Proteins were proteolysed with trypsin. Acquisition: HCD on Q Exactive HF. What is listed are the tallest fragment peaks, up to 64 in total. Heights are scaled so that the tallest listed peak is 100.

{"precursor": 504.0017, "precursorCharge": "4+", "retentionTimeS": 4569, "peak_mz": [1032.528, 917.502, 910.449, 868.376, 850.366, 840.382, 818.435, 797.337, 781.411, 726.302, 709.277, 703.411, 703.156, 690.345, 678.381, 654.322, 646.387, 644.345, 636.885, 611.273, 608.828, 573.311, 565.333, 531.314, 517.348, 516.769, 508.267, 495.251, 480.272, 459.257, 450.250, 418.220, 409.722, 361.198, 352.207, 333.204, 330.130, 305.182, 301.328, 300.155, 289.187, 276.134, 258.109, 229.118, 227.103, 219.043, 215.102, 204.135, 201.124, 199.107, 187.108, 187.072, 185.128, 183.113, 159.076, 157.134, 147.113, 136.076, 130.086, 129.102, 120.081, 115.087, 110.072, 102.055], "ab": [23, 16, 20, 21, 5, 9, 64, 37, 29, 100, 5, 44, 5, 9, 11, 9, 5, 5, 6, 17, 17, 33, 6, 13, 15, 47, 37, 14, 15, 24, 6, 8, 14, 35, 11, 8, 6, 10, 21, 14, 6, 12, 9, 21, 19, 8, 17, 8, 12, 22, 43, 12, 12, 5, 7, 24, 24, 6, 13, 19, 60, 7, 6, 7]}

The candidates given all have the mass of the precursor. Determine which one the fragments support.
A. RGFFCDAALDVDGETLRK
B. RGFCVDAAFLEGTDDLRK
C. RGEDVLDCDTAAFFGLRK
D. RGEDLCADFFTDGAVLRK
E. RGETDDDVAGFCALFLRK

Choose A, RGFFCDAALDVDGETLRK. Matches (b and y ions) = 20 for A, 2 for B, 1 for C, 1 for D and 2 for E.

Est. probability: 99%
Marked peaks:
* 102.06 = imm E
* 120.08 = imm F
* 129.10 = y1-H2O
* 130.09 = y1-NH3
* 147.11 = y1
* 157.13 = internal AL-CO
* 159.08 = internal DA-CO
* 185.13 = internal AL
* 187.07 = internal DA
* 187.11 = internal DV-CO
* 201.12 = internal LD-CO
* 215.10 = internal DV
* 219.04 = internal CD
* 229.12 = internal LD
* 258.11 = internal DAA
* 300.16 = internal ALD
* 330.13 = internal DVD
* 333.20 = a3
* 352.21 = y6++
* 361.20 = b3
* 409.72 = y7++
* 450.25 = y8-H2O++
* 459.26 = y8++
* 480.27 = a4
* 508.27 = b4
* 516.77 = y9++
* 517.35 = y4
* 573.31 = y10++
* 608.83 = y11++
* 611.27 = b5
* 644.35 = y12++
* 646.39 = y5
* 703.41 = y6
* 709.28 = b6-NH3
* 726.30 = b6
* 797.34 = b7
* 818.44 = y7
* 840.38 = a8
* 850.37 = b8-H2O
* 868.38 = b8
* 917.50 = y8
* 1032.53 = y9